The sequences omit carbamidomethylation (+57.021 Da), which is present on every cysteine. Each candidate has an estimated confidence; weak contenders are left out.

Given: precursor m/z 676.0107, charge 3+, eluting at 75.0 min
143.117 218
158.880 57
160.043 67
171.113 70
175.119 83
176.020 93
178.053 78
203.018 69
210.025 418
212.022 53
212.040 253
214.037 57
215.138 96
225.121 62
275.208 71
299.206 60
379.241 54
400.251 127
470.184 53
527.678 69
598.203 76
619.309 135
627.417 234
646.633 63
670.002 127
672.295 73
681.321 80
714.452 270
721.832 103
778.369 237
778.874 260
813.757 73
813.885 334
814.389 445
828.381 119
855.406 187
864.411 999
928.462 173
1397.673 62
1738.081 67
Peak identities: 143.12 = a2; 171.11 = b2; 175.12 = y1; 299.21 = b3; 400.25 = b4; 619.31 = y17(3+); 670.00 = parent-H2O(3+); 672.30 = y12(2+); 681.32 = y7; 721.83 = y13(2+); 778.37 = y14(2+); 778.87 = y14(2+) 13C; 813.89 = y15(2+); 814.39 = y15(2+) 13C; 828.38 = y8; 855.41 = y16-H2O(2+); 864.41 = y16(2+); 928.46 = y17(2+)
Candidates: {"GLKTALVERDDFSSGTSSR": "firm, 99%"}
Mods: none
Elemental formula: C84H140N26O32
Calculated mass: 2025.0127 Da
Error: -1.2 ppm
Backbone bonds with an ion: 9 of 18
Precursor neutral mass: 2025.010 Da

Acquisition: Species in the dataset: Homo sapiens and Mus musculus. Peptides were generated by digestion with trypsin. Instrument = Q Exactive.